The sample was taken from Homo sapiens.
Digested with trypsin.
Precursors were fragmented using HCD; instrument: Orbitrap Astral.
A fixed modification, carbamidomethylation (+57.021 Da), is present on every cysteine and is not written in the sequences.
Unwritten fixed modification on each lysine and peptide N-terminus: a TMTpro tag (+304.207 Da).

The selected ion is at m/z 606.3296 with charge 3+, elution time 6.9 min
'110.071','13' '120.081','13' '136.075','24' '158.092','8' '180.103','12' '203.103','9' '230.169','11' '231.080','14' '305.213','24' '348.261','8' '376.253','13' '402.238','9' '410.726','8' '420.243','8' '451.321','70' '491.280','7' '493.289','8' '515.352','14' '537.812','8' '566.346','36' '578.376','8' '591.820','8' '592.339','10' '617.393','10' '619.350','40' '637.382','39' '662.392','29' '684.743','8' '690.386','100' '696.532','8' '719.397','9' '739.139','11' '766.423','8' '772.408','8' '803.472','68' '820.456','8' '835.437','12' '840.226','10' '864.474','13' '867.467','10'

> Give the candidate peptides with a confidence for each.
AWGAIM(+15.99)TEADK (secure)

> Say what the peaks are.
305.213 = intact tag; 376.253 = b1; 451.321 = y1; 566.346 = y2; 619.350 = b3; 637.382 = y3; 662.392 = a4; 690.386 = b4; 766.423 = y4; 803.472 = b5; 867.467 = y5